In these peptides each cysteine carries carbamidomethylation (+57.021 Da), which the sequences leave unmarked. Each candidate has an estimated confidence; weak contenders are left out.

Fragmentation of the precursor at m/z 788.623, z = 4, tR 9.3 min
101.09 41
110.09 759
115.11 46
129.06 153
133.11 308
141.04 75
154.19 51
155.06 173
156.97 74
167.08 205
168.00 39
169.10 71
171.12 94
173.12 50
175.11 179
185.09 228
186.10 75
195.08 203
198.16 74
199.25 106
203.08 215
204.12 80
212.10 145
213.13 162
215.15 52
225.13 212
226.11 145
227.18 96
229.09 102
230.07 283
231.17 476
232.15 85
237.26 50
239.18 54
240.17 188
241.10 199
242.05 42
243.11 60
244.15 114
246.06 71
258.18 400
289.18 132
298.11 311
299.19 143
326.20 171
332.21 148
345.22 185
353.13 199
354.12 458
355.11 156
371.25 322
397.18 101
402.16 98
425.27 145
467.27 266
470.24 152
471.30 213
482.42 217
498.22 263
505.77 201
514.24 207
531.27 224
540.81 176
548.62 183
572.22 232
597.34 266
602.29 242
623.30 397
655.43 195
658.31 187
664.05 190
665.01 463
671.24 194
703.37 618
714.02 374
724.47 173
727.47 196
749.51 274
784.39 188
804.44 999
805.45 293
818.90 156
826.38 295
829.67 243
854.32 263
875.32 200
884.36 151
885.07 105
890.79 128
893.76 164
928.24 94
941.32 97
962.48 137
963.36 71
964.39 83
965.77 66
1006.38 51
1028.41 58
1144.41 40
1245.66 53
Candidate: QELLCTVHCPGAGACAVAIDSHTTAGEVAR
Confidence: 99%
Monoisotopic mass: 3150.4645 Da
Share of listed intensity explained: 43%
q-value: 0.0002
Precursor neutral mass: 3150.463 Da
Order not shown by the fragments: Q1-E2, L4-A14, V17-D20, G26-E27
Peak labels: y1 (175.11); y2 (246.06); y3 (345.22); y3 2+ (173.12); y5 (531.27); y6 (602.29); y7 (703.37); y8 (804.44); y9 2+ (471.30); y10 (1028.41); y14 2+ (714.02); y15 2+ (749.51); y16 2+ (829.67); y28 3+ (965.77); b2 (258.18); b3 (371.25); y2-NH3 (229.09); y5-NH3 (514.24); y25-H2O 2+ (1245.66); b2-NH3 (241.10); b3-NH3 (354.12); b4-NH3 (467.27); b7-H2O (826.38); b15-H2O 2+ (818.90); a1 (101.09); a2 (230.07); y18 2+ or b26 3+ (893.76); prec-H2O 4+ (784.39); immonium H (110.09); b3-NH3 iso1 (355.11); y8 iso1 (805.45)

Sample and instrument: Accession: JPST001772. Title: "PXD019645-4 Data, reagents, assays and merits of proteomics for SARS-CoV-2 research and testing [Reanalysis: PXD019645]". The protease here was trypsin. Instrument of acquisition: Orbitrap Fusion Lumos. Low-resolution MS/MS; allow 0.5 m/z on fragment masses.